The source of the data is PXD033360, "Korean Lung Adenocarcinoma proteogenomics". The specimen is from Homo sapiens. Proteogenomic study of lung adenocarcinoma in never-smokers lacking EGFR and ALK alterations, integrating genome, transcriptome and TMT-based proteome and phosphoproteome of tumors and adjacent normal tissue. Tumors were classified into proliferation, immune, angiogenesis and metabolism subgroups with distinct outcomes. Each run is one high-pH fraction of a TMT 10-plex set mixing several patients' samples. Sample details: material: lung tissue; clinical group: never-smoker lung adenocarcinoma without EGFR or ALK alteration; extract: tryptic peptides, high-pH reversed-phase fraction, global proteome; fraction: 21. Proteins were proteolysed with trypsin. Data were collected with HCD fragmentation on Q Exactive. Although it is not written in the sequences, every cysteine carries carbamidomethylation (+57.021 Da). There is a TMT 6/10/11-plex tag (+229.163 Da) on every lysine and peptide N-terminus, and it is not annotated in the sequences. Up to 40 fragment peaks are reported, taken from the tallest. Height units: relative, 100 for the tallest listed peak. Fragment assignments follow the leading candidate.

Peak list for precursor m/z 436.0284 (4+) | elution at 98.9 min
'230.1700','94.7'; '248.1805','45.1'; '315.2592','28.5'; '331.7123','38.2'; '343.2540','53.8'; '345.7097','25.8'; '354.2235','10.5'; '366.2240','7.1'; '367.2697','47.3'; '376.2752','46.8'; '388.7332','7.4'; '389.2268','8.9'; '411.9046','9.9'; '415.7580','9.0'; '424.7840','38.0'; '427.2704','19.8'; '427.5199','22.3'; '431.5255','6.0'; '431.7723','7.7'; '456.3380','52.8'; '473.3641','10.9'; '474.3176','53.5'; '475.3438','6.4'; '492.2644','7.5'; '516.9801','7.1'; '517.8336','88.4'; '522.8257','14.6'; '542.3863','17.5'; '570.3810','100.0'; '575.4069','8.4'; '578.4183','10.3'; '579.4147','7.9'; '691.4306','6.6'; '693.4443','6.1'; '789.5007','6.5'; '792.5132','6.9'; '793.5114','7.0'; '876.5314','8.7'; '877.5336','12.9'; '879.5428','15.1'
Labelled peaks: 570.38: b3+; 230.17: intact tag; 517.83: y5++; 343.25: b1+; 474.32: y4++; 456.34: b2+; 367.27: y2++; 376.28: y1+; 424.78: y3++; 315.26: a1+; 345.71: b4-NH3++; 542.39: a3+; 354.22: b4++; 389.23: b5-NH3++; 431.77: p-NH3++++; 388.73: b5-H2O++; 431.53: p-H2O++++
Peptide candidates:
- IINHSVDKK (50%)
- ILNHSVDKK (50%)
Measured neutral mass: 1740.084 Da